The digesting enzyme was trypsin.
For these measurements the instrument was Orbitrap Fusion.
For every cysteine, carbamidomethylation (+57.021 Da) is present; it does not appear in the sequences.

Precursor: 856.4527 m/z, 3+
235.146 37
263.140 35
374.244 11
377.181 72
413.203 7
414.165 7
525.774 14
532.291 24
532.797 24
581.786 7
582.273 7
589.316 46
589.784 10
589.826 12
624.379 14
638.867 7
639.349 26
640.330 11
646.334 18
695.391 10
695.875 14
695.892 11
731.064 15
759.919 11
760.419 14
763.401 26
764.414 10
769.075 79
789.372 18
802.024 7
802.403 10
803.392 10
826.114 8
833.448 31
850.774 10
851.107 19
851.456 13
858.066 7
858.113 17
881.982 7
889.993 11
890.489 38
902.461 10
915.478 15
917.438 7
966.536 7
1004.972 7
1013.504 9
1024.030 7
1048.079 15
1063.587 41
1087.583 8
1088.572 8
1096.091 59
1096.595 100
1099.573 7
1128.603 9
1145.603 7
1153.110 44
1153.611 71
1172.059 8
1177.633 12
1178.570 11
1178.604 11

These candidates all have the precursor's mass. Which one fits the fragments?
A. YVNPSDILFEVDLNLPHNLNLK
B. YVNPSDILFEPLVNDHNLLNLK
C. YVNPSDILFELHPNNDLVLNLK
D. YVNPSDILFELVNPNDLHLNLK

The answer is D. A count of matched b and y ions gives 12 for A, 13 for B, 13 for C and 18 for D.

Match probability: 99%
Fragment matches: 235.146 = a2+; 263.140 = b2+; 374.244 = y3+; 377.181 = b3+; 413.203 = internal PSDI; 532.291 = y9++; 532.797 = y9++ isotope; 589.316 = y10++; 624.379 = y5+; 695.391 = y12++; 695.892 = y12++ isotope; 731.064 = y19+++; 759.919 = y13++; 760.419 = y13++ isotope; 769.075 = y20+++; 789.372 = b7+; 833.448 = y14++; 850.774 = precursor-NH3+++; 851.107 = precursor-NH3+++ isotope; 889.993 = y15++; 902.461 = b8+; 966.536 = y8+; 1063.587 = y9+; 1087.583 = y19-NH3++; 1088.572 = b19-H2O++; 1096.091 = y19++; 1096.595 = y19++ isotope; 1153.110 = y20++; 1153.611 = y20++ isotope; 1177.633 = y10+; 1178.570 = b10+